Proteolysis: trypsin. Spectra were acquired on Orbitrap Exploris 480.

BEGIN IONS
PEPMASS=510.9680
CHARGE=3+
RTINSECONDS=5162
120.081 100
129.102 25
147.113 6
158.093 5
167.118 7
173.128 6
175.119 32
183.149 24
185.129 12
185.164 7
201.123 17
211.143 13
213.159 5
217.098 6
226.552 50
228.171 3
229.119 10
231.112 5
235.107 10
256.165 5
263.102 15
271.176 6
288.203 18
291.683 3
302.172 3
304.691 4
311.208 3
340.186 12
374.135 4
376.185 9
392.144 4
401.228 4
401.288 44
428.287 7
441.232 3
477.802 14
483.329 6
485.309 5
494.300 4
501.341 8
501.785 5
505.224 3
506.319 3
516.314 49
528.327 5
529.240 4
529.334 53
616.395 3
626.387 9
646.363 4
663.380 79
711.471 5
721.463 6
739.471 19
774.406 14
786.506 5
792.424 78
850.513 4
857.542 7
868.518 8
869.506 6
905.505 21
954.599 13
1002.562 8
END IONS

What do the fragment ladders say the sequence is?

Precursor: m/z 510.9680; charge: 3+; neutral mass: 1529.882 Da.

y series, C-terminal end first, starting from the mass of water plus a proton (19.018):
y1 175.119: +156.101 = R
y2 288.203: +113.084 = L/I
y3 401.288: +113.085 = L/I
y4 516.314: +115.026 = D
y5 663.380: +147.066 = F
y6 792.424: +129.044 = E
y7 905.505: +113.081 = L/I
y8 1002.562: +97.057 = P
From the final y ion to the full peptide (MH+): 528.33 = a stretch that the mass alone does not identify

From a start of one proton (1.007), the b ions read from the N-terminal end:
b2 228.171: +227.164 = a gap that could be K + V
b4 428.287: +200.116 = a gap that could be L/I + S, or T + V
b5 529.334: +101.047 = T
b6 626.387: +97.053 = P
b7 739.471: +113.084 = L/I
b8 868.518: +129.047 = E

What the steps support is {227.164}{200.116}TPLEFDLLR; they leave the rest open. Mass does not tell L from I, so L stands for either.

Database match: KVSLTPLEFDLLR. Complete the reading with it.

KV weighs 227.163, for the gap of 227.164.
SL weighs 200.116, for the gap of 200.116.
Peptide mass: 1529.882 Da (calculated).

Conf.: very strong
Ion assignments: 120.081 is immonium F | 158.093 is y1-NH3 | 173.128 is internal SL-CO | 175.119 is y1 | 201.123 is internal SL | 211.143 is b2-NH3 | 228.171 is b2 | 229.119 is internal DL | 235.107 is internal FD-CO | 256.165 is b5-H2O++ | 263.102 is internal FD | 271.176 is y2-NH3 | 288.203 is y2 | 302.172 is internal SLT | 304.691 is b6-H2O++ | 340.186 is internal PLE | 374.135 is internal EFD-H2O | 376.185 is internal FDL | 392.144 is internal EFD | 401.288 is y3 | 428.287 is b4 | 441.232 is internal TPLE | 501.341 is a5 | 501.785 is y8++ | 516.314 is y4 | 529.334 is b5 | 626.387 is b6 | 663.380 is y5 | 711.471 is a7 | 721.463 is b7-H2O | 739.471 is b7 | 792.424 is y6 | 868.518 is b8 | 905.505 is y7 | 1002.562 is y8